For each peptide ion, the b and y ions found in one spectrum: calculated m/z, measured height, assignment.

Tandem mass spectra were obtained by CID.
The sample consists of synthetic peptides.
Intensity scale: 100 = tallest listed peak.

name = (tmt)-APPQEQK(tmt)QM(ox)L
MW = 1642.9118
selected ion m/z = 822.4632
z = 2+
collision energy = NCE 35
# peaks
301.207 (19) = b1;
672.363 (100) = y9^2;
683.398 (10) = b8^2;
752.414 (5) = b5;
756.916 (10) = b9^2;
1343.719 (24) = y9
END

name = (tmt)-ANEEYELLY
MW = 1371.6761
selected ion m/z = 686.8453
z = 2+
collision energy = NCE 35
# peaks
295.165 (14) = y2;
965.441 (64) = b6;
1078.525 (100) = b7
END

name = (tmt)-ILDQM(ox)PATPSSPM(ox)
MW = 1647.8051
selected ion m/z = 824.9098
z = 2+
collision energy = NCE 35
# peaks
263.106 (10) = y2;
343.254 (2) = b1;
350.138 (6) = y3;
456.338 (2) = b2;
534.223 (73) = y5;
571.365 (4) = b3;
635.271 (15) = y6;
699.424 (3) = b4;
706.308 (5) = y7;
803.360 (21) = y8;
846.459 (16) = b5;
943.512 (1) = b6;
950.396 (2) = y9;
1014.549 (16) = b7;
1078.454 (1) = y10;
1115.597 (100) = b8;
1193.481 (2) = y11;
1299.682 (5) = b10;
1306.565 (1) = y12;
1386.714 (20) = b11
END

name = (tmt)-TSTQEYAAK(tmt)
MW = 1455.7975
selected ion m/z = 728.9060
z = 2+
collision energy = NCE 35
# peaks
331.218 (20) = b1;
341.210 (10) = y4^2;
376.276 (100) = y1;
418.250 (20) = b2;
447.313 (50) = y2;
518.350 (50) = y3;
519.298 (20) = b3;
563.801 (20) = y8^2;
647.356 (70) = b4;
681.413 (100) = y4;
776.399 (100) = b5;
810.456 (40) = y5;
938.514 (40) = y6;
939.462 (80) = b6;
1010.499 (60) = b7;
1039.562 (30) = y7;
1081.536 (50) = b8;
1126.594 (60) = y8
END

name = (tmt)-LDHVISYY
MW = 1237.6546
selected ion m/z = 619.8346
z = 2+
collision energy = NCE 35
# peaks
182.081 (2) = y1;
345.145 (29) = y2;
347.708 (53) = b4^2;
391.198 (2) = y6^2;
404.250 (67) = b5^2;
432.177 (18) = y3;
447.766 (59) = b6^2;
448.711 (33) = y7^2;
458.281 (8) = b2;
529.298 (51) = b7^2;
545.261 (14) = y4;
595.340 (24) = b3;
644.329 (2) = y5;
694.409 (55) = b4;
781.388 (4) = y6;
807.493 (100) = b5;
894.525 (27) = b6;
896.415 (4) = y7
END

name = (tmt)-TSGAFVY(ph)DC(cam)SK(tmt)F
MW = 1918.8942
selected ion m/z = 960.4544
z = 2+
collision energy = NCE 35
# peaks
331.218 (11) = b1;
418.250 (10) = b2;
475.271 (11) = b3;
523.344 (11) = y2;
546.308 (31) = b4;
564.735 (1) = y6^2;
610.376 (12) = y3;
614.270 (2) = y7^2;
687.804 (1) = y8^2;
693.377 (28) = b5;
723.322 (1) = y9^2;
751.833 (7) = y10^2;
770.407 (100) = y4;
792.445 (38) = b6;
795.349 (9) = y11^2;
877.915 (43) = b11^2;
885.434 (48) = y5;
1035.475 (7) = b7;
1128.463 (23) = y6;
1150.502 (74) = b8;
1227.532 (20) = y7;
1310.533 (7) = b9;
1374.600 (30) = y8;
1397.565 (2) = b10;
1445.637 (8) = y9;
1502.659 (11) = y10;
1589.691 (9) = y11
END

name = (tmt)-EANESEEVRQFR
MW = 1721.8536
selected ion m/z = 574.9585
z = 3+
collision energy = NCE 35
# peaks
175.119 (6) = y1;
303.677 (2) = y4^2;
322.187 (7) = y2;
353.211 (78) = y5^2;
359.213 (9) = b1;
417.733 (38) = y6^2;
430.250 (8) = b2;
450.246 (15) = y3;
482.254 (3) = y7^2;
525.770 (100) = y8^2;
544.293 (25) = b3;
590.291 (7) = y9^2;
606.347 (1) = y4;
637.315 (16) = b9^2;
647.313 (4) = y10^2;
673.335 (52) = b4;
682.831 (18) = y11^2;
701.344 (10) = b10^2;
705.415 (2) = y5;
760.367 (24) = b5;
774.878 (30) = b11^2;
834.458 (1) = y6;
889.410 (20) = b6;
1018.453 (29) = b7;
1117.521 (2) = b8
END

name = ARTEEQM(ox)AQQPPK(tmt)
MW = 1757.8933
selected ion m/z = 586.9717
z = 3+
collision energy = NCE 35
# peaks
228.146 (1) = b2;
237.168 (6) = y2^2;
285.694 (41) = y3^2;
329.193 (1) = b3;
349.724 (2) = y4^2;
376.276 (8) = y1;
413.753 (2) = y5^2;
431.690 (8) = b7^2;
449.271 (8) = y6^2;
458.236 (9) = b4;
467.208 (11) = b8^2;
473.328 (22) = y2;
522.789 (9) = y7^2;
531.238 (17) = b9^2;
570.381 (100) = y3;
595.267 (17) = b10^2;
643.793 (14) = b11^2;
651.340 (1) = y9^2;
698.440 (11) = y4;
715.337 (6) = b6;
715.861 (4) = y10^2;
826.498 (1) = y5;
862.372 (8) = b7;
933.409 (8) = b8;
1061.468 (7) = b9;
1189.527 (13) = b10
END

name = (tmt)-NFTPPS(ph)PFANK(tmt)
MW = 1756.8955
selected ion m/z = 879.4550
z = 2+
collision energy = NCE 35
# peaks
344.213 (8) = b1;
376.276 (13) = y1;
490.319 (8) = y2;
491.282 (17) = b2;
535.268 (3) = y7^2;
561.356 (9) = y3;
583.794 (2) = y8^2;
592.329 (62) = b3;
634.318 (1) = y9^2;
689.382 (2) = b4;
708.424 (2) = y4;
786.435 (100) = b5;
805.477 (80) = y5;
953.433 (1) = b6;
972.475 (4) = y6;
1050.486 (1) = b7;
1069.528 (16) = y7;
1166.581 (35) = y8;
1197.554 (2) = b8;
1267.629 (4) = y9;
1268.591 (4) = b9;
1382.634 (4) = b10;
1414.697 (3) = y10
END

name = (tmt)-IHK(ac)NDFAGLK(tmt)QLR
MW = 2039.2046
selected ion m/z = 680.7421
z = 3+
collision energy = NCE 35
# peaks
325.713 (1) = b3^2;
343.254 (7) = b1;
382.734 (3) = b4^2;
416.262 (1) = y3;
440.248 (14) = b5^2;
443.805 (1) = y5^2;
472.316 (4) = y6^2;
480.313 (6) = b2;
507.835 (3) = y7^2;
513.782 (4) = b6^2;
549.301 (5) = b7^2;
577.811 (5) = b8^2;
581.369 (100) = y8^2;
634.353 (2) = b9^2;
638.882 (5) = y9^2;
650.419 (7) = b3;
695.904 (4) = y10^2;
764.462 (3) = b4;
773.519 (3) = y4;
780.957 (13) = y11^2;
812.982 (7) = b10^2;
849.486 (46) = y12^2;
877.012 (8) = b11^2;
879.489 (35) = b5;
886.604 (2) = y5;
933.554 (19) = b12^2;
943.625 (79) = y6;
1014.662 (2) = y7;
1026.557 (1) = b6;
1097.594 (1) = b7;
1161.731 (3) = y8;
1390.800 (1) = y10
END

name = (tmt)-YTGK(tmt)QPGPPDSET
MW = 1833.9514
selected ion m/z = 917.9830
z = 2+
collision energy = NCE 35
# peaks
393.234 (5) = b1;
494.281 (2) = b2;
548.220 (1) = y5;
551.303 (5) = b3;
595.850 (9) = b7^2;
642.835 (1) = y10^2;
644.377 (7) = b8^2;
645.273 (29) = y6;
671.346 (1) = y11^2;
692.903 (2) = b9^2;
702.294 (4) = y7;
721.870 (1) = y12^2;
750.417 (100) = b10^2;
793.933 (5) = b11^2;
799.347 (37) = y8;
858.454 (47) = b12^2;
908.561 (17) = b4;
1036.619 (56) = b5;
1133.672 (2) = b6;
1190.693 (21) = b7;
1341.685 (2) = y11;
1442.732 (5) = y12
END

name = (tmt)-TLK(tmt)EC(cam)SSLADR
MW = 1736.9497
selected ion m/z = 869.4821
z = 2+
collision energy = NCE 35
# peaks
290.146 (1) = y2;
331.218 (5) = b1;
361.183 (3) = y3;
444.302 (3) = b2;
474.267 (5) = y4;
545.820 (7) = b5^2;
561.299 (4) = y5;
632.852 (8) = b7^2;
648.331 (15) = y6;
689.394 (11) = b8^2;
704.377 (12) = y10^2;
724.913 (13) = b9^2;
782.426 (100) = b10^2;
801.560 (14) = b3;
808.362 (19) = y7;
930.602 (23) = b4;
937.404 (10) = y8;
1090.633 (3) = b5;
1177.665 (4) = b6;
1264.697 (4) = b7;
1294.662 (8) = y9;
1377.781 (5) = b8;
1407.746 (9) = y10;
1448.818 (5) = b9;
1563.845 (94) = b10
END

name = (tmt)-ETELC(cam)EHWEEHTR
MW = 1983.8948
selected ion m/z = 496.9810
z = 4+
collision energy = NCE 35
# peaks
175.119 (3) = y1;
207.116 (7) = y3^2;
271.638 (11) = y4^2;
276.167 (17) = y2;
286.468 (6) = y6^3;
332.155 (8) = y7^3;
359.213 (8) = b1;
375.169 (1) = y8^3;
413.226 (15) = y3;
428.512 (17) = y9^3;
429.199 (22) = y6^2;
460.260 (33) = b2;
466.207 (67) = y10^3;
497.728 (4) = y7^2;
542.268 (11) = y4;
542.904 (5) = y12^3;
562.249 (21) = y8^2;
564.763 (10) = b7^2;
570.586 (6) = b11^3;
589.303 (100) = b3;
604.268 (2) = b12^3;
642.265 (76) = y9^2;
657.803 (7) = b8^2;
671.311 (12) = y5;
698.807 (64) = y10^2;
702.387 (26) = b4;
722.324 (57) = b9^2;
763.328 (3) = y11^2;
786.846 (18) = b10^2;
813.852 (1) = y12^2;
855.375 (2) = b11^2;
857.390 (15) = y6;
862.418 (2) = b5;
991.460 (4) = b6;
994.449 (2) = y7
END